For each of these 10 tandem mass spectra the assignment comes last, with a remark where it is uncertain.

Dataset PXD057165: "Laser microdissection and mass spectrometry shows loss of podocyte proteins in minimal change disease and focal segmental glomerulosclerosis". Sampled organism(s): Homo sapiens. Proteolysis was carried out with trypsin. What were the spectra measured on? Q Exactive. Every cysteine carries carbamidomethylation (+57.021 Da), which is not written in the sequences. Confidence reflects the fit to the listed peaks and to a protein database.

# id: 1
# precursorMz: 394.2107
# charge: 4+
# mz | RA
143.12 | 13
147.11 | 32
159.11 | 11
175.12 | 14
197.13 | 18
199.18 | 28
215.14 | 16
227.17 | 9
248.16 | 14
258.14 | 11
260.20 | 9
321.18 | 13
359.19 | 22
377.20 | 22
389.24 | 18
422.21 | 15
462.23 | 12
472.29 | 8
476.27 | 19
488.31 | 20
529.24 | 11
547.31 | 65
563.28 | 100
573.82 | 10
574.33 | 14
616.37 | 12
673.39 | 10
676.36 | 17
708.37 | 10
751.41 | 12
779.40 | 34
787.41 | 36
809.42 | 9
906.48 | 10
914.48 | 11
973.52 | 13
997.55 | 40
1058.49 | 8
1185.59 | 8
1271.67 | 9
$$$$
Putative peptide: HEEK(+14.02)VAAYDKLEK 0.25; HEE(+14.02)KVAAYDKLEK 0.05; HE(+14.02)EKVAAYDKLEK 0.05
Observed mass: 1572.814 Da
Assigned peaks (top candidate): 147.11 -> y1, 258.14 -> y2-H2O, 389.24 -> y3, 708.37 -> b6, 751.41 -> a7, 779.40 -> b7, 787.41 -> precursor++, 1185.59 -> b10

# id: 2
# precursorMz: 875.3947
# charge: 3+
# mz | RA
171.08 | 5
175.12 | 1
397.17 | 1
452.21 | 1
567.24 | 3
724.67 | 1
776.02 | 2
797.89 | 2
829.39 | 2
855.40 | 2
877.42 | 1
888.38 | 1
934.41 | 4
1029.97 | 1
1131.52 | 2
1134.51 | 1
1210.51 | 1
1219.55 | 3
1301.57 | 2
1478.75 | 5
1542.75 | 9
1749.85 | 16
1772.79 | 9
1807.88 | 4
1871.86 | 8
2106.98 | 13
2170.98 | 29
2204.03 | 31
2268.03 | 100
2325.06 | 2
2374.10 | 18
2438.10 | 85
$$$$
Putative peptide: GEP(+15.99)GPP(+15.99)ADVDDCPRIP(+15.99)GLP(+15.99)GAP(+15.99)GM(+15.99)R 0.15; GEP(+15.99)GP(+15.99)PADVDDCPRIP(+15.99)GLP(+15.99)GAP(+15.99)GM(+15.99)R 0.05; GEP(+15.99)GPP(+15.99)ADVDDCP(+15.99)RIP(+15.99)GLP(+15.99)GAP(+15.99)GMR 0.05
Observed mass: 2623.162 Da
Assigned peaks (top candidate): 171.08 -> internal P(+15.99)G, 175.12 -> y1, 397.17 -> internal EP(+15.99)GP, 452.21 -> y9++, 567.24 -> b6, 829.39 -> y15++, 1134.51 -> y21++, 1219.55 -> y23++, 1478.75 -> y14-CH4SO, 1542.75 -> y14, 1772.79 -> y16, 1807.88 -> y17-CH4SO, 1871.86 -> y17, 2106.98 -> y20-CH4SO, 2170.98 -> y20, 2204.03 -> y21-CH4SO, 2268.03 -> y21, 2325.06 -> y22, 2374.10 -> y23-CH4SO, 2438.10 -> y23

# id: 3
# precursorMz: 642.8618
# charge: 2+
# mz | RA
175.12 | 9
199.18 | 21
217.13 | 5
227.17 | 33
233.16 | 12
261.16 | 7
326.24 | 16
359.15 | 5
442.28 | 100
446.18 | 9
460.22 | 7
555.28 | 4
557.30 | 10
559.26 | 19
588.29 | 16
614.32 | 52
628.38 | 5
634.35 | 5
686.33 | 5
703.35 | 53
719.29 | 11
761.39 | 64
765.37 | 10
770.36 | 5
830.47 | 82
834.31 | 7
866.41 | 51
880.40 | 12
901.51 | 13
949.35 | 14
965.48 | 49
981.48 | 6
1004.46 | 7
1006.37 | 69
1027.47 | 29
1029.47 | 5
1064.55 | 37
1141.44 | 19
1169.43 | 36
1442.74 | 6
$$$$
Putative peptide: AVAAAAPTE(+14.02)LQTK 0.25; AVAAAAPTELQTK(+14.02) 0.10
Observed mass: 1283.709 Da
Assigned peaks (top candidate): 634.35 -> precursor-NH3++, 830.47 -> y7, 901.51 -> y8

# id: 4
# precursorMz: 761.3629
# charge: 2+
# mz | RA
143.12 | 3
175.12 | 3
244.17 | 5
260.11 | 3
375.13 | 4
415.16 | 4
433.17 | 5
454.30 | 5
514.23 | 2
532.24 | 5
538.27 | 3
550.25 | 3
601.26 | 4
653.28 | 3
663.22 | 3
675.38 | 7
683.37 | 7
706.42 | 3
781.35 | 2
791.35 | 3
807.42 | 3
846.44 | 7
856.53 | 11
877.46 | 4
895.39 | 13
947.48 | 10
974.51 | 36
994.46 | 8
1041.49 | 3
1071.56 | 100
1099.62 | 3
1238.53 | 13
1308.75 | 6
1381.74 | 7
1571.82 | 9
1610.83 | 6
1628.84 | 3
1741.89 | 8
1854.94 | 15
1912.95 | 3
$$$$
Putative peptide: GLIDEVNQDFTN(+0.98)R 0.85
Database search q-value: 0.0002
Source protein: Fibrinogen alpha chain (FGA, P02671)
Observed mass: 1520.711 Da
Assigned peaks: 143.12 -> a2, 175.12 -> y1, 653.28 -> y5, 781.35 -> y6, 895.39 -> y7, 994.46 -> y8, 1238.53 -> y10

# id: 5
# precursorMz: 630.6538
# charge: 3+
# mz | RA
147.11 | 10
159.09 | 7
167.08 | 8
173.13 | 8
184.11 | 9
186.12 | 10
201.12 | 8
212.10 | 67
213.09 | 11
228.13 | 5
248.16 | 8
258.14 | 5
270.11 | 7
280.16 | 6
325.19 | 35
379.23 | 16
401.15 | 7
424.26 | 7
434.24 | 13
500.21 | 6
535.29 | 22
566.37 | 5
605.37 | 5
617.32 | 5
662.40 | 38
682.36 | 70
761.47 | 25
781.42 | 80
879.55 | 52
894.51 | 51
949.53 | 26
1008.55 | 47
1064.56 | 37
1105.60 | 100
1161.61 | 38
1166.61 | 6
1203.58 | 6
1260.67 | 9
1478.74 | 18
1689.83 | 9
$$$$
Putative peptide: no peptide assigned
Observed mass: 1888.940 Da

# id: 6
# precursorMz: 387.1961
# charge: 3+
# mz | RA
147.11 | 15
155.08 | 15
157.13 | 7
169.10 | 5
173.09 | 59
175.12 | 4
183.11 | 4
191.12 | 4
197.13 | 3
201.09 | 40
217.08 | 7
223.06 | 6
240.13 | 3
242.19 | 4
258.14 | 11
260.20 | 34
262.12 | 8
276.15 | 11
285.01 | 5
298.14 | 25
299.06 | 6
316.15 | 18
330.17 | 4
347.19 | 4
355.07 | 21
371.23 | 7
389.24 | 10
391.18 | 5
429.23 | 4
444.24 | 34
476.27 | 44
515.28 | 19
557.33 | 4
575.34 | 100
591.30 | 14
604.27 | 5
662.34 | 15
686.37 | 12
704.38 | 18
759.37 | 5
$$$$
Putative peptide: VESGYFSLEK isolated at M+1 0.99
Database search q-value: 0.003
Source protein: Myosin phosphatase Rho-interacting protein (MPRIP, Q6WCQ1)
Observed mass: 1158.566 Da (M+1 peak)
Assigned peaks: 147.11 -> y1, 258.14 -> y2-H2O, 276.15 -> y2, 298.14 -> b3-H2O, 316.15 -> b3, 330.17 -> internal SLE, 371.23 -> y3-H2O, 389.24 -> y3, 476.27 -> y4

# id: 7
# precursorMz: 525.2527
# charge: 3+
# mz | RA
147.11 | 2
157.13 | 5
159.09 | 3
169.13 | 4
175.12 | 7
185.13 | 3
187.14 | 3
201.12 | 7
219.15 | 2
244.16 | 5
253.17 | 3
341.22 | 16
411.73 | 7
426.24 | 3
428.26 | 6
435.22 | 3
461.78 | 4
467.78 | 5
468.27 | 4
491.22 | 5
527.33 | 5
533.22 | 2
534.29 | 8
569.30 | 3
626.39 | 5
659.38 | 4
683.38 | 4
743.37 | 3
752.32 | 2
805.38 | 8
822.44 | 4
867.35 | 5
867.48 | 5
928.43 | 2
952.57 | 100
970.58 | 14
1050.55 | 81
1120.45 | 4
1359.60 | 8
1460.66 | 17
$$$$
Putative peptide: ITCRN(+0.98)GQWSEPPK 0.95
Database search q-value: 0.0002
Observed mass: 1572.736 Da
Assigned peaks: 147.11 -> y1, 159.09 -> W immonium, 187.14 -> a2, 244.16 -> y2, 341.22 -> y3, 743.37 -> y6, 1359.60 -> y11, 1460.66 -> y12

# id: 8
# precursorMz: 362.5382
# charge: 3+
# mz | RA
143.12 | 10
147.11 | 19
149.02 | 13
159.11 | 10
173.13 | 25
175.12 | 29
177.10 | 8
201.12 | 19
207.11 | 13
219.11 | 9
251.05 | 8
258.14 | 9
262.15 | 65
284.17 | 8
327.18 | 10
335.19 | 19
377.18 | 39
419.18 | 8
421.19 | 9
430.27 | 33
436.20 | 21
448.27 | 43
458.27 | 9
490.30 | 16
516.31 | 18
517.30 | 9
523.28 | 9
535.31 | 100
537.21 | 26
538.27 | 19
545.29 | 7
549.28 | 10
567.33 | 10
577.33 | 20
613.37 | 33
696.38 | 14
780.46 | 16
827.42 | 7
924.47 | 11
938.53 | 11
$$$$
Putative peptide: no confident match
Observed mass: 1084.593 Da

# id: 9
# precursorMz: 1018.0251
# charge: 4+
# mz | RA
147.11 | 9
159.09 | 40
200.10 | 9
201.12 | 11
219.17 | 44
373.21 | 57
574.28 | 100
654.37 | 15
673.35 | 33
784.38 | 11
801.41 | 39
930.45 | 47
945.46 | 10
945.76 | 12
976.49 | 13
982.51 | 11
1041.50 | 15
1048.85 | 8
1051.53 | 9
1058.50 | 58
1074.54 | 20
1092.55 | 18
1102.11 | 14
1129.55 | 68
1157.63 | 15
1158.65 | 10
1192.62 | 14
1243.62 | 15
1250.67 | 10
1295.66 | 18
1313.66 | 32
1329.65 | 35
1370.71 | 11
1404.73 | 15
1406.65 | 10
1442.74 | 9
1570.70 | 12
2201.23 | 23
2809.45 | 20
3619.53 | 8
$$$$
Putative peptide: ADGSYAAWLSRDSSTWLTAFVLKVLSLAQEQVGGSPEK isolated at M+1 0.90
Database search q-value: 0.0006
Source protein: Complement C4-A (C4A, P0C0L4)
Observed mass: 4068.071 Da (M+1 peak)
Assigned peaks: 147.11 -> y1, 159.09 -> W immonium, 200.10 -> internal AQ, 201.12 -> internal LS, 373.21 -> y3, 574.28 -> y6, 673.35 -> y7, 784.38 -> y8-NH3, 801.41 -> y8, 930.45 -> y9, 1058.50 -> y10, 1129.55 -> y11, 1313.66 -> b24++, 1329.65 -> y13, 1404.73 -> b26-H2O++, 1442.74 -> y14, 2201.23 -> y21

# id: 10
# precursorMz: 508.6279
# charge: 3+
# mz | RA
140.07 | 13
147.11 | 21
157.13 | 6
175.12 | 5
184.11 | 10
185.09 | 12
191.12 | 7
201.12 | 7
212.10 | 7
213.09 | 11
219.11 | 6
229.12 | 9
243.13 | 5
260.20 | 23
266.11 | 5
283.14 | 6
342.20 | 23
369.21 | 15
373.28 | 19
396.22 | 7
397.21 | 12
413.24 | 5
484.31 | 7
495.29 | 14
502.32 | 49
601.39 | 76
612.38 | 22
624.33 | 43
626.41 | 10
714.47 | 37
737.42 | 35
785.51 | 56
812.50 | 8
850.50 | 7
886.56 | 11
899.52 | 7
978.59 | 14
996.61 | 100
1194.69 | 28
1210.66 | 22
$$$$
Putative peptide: unassigned
Observed mass: 1522.862 Da